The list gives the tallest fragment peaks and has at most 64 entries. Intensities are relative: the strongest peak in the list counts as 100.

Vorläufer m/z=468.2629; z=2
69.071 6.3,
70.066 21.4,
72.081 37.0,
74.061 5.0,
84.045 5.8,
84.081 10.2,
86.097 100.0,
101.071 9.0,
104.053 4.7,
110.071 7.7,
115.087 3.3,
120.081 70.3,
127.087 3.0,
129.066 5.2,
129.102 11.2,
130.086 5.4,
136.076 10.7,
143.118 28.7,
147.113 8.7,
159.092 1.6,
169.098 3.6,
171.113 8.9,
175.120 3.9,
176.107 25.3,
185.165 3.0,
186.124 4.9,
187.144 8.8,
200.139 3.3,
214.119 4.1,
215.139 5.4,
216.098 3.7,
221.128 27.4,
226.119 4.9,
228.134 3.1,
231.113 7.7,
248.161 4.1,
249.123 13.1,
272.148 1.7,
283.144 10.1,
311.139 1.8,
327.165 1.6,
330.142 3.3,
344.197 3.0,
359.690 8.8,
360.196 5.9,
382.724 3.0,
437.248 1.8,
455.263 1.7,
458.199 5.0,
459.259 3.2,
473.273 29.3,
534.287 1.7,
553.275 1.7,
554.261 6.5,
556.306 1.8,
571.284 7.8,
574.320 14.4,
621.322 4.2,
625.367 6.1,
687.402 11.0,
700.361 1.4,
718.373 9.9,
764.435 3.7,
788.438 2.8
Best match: FTITPQTK, secure
Mods: none; Molecular formula: C43H70N10O13; Precursor error: -1.2 ppm; Backbone bonds with an ion: 5 of 7; Measured neutral mass: 934.511 Da; Residues whose order the peaks leave open: F1-T2, P5-Q6
Matched peaks: immonium P = 70.07, immonium T = 74.06, immonium Q-NH3 = 84.05, immonium K-NH3 = 84.08, immonium L/I = 86.10, immonium Q = 101.07, immonium F = 120.08, y1-H2O = 129.10, y1-NH3 = 130.09, y1 = 147.11, internal-TI-CO = 187.14, internal-TI = 215.14, a2 = 221.13, internal-PQ = 226.12, y4-H2O++ = 228.13, b2-H2O = 231.11, y2 = 248.16, b2 = 249.12, internal-TPQ = 327.17, b3-H2O = 344.20, y4-H2O = 455.26, parent-H2O++ = 459.26, y4 = 473.27, y5-H2O = 556.31, y5 = 574.32, y6 = 687.40
Probably mixed in: GASQNIIPSSTGAAK (3+, m/z 467.92): b2 = 129.07, b3 = 216.10, b5 = 458.20, y6 = 534.29, b6 = 571.28, y7 = 621.32, y8 = 718.37

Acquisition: Sample origin: Escherichia coli. Experimental condition: strain: K-12; material: cell pellet; medium: M9 minimal medium with glucose. Digestion protease: trypsin. Mass spectrometer Q Exactive Plus, fragmentation HCD.